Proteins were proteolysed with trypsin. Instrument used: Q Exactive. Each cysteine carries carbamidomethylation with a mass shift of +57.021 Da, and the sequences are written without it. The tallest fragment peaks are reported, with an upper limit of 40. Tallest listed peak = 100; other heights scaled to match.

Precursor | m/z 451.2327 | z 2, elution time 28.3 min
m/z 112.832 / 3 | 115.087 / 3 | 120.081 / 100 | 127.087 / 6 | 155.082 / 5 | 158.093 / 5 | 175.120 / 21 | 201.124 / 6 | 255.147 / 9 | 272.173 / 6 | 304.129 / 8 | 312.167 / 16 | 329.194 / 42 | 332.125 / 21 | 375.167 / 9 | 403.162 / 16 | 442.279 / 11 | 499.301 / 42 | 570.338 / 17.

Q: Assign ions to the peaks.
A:
175.120  y1 +R
329.194  y3 +PG
499.301  y5 +VA
570.338  y6 +A
332.125  b3 +MEA
403.162  b4 +A
158.093  y1-17
312.167  y3-17
127.087  internal PG-28
155.082  internal PG

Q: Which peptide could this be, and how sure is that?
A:
1) MEAAVAPGR (high)

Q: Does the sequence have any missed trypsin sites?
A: Missed sites: 0.

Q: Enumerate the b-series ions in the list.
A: b3 and b4.

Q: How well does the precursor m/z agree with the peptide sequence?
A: With a calculated m/z of 451.2316, the error comes to +2.3 ppm.